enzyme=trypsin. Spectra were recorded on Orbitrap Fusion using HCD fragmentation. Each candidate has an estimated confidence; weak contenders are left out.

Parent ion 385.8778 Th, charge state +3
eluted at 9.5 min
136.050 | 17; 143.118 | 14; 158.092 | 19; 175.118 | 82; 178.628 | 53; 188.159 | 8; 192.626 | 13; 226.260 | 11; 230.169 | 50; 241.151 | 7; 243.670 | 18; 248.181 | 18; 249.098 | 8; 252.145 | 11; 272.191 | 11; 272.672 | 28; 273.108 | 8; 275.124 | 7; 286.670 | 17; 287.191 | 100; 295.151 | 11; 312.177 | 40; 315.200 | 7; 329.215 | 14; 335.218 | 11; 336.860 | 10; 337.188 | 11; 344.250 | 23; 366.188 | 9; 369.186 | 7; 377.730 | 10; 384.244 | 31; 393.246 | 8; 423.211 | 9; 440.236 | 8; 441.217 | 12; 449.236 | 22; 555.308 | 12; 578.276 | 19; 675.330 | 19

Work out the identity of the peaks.
158.092 = y1-NH3, 175.118 = y1, 230.169 = intact tag, 287.191 = b1, 295.151 = y2-NH3, 312.177 = y2, 384.244 = b2, 423.211 = y3-H2O, 441.217 = y3, 578.276 = y4, 675.330 = y5

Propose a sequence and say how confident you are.
(+229.16)-GPPPHEHR - 0.99

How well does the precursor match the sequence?
From the calculated m/z, 385.8789, an error of -2.8 ppm follows.

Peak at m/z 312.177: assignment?
That's y2 at m/z 312.177, in other words the last 2 residues (HR), charge 1+.